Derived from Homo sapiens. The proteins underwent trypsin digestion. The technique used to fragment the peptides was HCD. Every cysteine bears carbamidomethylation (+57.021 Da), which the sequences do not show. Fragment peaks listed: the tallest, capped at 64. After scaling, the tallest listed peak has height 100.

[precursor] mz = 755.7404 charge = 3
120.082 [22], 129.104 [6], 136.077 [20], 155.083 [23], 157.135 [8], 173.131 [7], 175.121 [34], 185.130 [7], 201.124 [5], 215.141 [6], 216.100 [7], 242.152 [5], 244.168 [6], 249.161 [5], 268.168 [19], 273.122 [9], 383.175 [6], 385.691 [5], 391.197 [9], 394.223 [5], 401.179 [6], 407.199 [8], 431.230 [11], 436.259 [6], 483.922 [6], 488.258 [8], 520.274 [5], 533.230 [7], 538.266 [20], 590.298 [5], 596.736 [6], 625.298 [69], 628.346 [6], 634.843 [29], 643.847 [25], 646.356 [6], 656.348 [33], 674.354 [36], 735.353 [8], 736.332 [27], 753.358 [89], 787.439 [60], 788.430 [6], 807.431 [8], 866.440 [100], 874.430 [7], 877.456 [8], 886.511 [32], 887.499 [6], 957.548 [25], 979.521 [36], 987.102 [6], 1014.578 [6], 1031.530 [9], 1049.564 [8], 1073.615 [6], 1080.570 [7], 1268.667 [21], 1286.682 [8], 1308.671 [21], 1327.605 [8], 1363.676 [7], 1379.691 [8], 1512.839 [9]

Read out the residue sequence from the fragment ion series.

Neutral precursor mass: 2264.199 Da, from m/z 755.7404 at charge 3+.

y ladder from the C-terminus, baseline water + proton = 19.018:
y1 175.121: +156.103 = R
y3 391.197: +216.076 = perhaps D + T, or E + S (order unknown)
y4 538.266: +147.069 = F
y5 625.298: +87.032 = S
y6 753.358: +128.060 = Q
y7 866.440: +113.082 = L/I
y8 979.521: +113.081 = L/I
y9 1080.570: +101.049 = T
y? 1308.671: +228.101 = perhaps D + L/I, or E + V, or M + P, or N + N (order unknown)
y? 1379.691: +71.020 = A
Spacing between the final y ion and MH+: 885.52 = unidentified residues

b ladder, starting at 1.007 for a proton, read from the N-terminus:
b2 155.083: +154.076 = perhaps G + P (order unknown)
b3 268.168: +113.085 = L/I
b4 431.230: +163.062 = Y
b5 488.258: +57.028 = G
b? 674.354: +186.096 = perhaps W, or S + V (order unknown)
b? 787.439: +113.085 = L/I
b? 886.511: +99.072 = V
b? 957.548: +71.037 = A
b? 1014.578: +57.030 = G
b? 1286.682: +272.104 = unidentified residues
b? 1512.839: +226.157 = perhaps L/I + L/I

b 1014.578 plus y 1080.570 differs from the neutral mass plus two protons by 171.07 = perhaps G + N (order unknown)

Partial sequence: [gap 154.076]LYG[gap 186.096]LVAG[gap 171.07]TLLQSF[gap 216.076]R. Mass does not tell L from I, so L stands for either.

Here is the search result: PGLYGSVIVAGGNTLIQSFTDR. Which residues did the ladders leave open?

154.076 Da is PG, whose residues add up to 154.074.
186.096 Da is SV, whose residues add up to 186.100.
171.07 Da is GN, whose residues add up to 171.064.
216.076 Da is TD, whose residues add up to 216.075.
Whole peptide: calculated 2264.180 Da, measured 2264.199.

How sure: very strong
Ion assignments:
| m/z | ion |
|---|---|
| 120.082 | immonium F |
| 136.077 | immonium Y |
| 155.083 | b2 |
| 175.121 | y1 |
| 215.141 | internal TL |
| 216.100 | internal NT |
| 242.152 | internal IQ |
| 268.168 | b3 |
| 273.122 | y2-NH3 |
| 391.197 | y3 |
| 431.230 | b4 |
| 488.258 | b5 |
| 538.266 | y4 |
| 625.298 | y5 |
| 646.356 | a7 |
| 656.348 | b7-H2O |
| 674.354 | b7 |
| 735.353 | y6-H2O |
| 736.332 | y6-NH3 |
| 753.358 | y6 |
| 787.439 | b8 |
| 866.440 | y7 |
| 886.511 | b9 |
| 957.548 | b10 |
| 979.521 | y8 |
| 1014.578 | b11 |
| 1080.570 | y9 |
| 1268.667 | b14-H2O |
| 1286.682 | b14 |
| 1308.671 | y12 |
| 1379.691 | y13 |
| 1512.839 | b16 |